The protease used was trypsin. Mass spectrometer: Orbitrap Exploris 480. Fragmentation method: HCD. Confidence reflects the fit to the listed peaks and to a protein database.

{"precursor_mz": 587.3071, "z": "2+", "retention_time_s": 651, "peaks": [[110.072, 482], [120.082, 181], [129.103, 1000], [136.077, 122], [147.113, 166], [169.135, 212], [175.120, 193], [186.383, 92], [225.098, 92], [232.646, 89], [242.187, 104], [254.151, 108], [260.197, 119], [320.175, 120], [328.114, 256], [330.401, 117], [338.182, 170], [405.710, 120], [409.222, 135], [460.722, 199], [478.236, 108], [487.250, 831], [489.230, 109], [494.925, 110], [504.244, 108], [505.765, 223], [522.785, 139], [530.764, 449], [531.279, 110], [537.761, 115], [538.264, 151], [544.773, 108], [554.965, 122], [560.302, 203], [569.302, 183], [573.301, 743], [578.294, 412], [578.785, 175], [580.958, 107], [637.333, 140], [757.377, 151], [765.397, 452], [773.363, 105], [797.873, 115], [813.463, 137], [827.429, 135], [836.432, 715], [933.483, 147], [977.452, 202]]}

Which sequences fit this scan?
1. LSHAQEVARY (near certain, 99%)

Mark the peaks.
immonium H (110.072), immonium Y (136.077), b3-H2O (320.175), b3 (338.182), b4 (409.222), y8 2+ (487.250), y9 2+ (530.764), prec-H2O 2+ (578.294), y5 (637.333), b7 (765.397), b8 (836.432)

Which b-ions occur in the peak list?
b3, b4, b7 and b8.

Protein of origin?
ATP synthase gamma chain (atpG, A0A1M6HNZ6, Desulfofundulus thermosubterraneus), residues 143 to 152.

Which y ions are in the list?
y5, y8 and y9.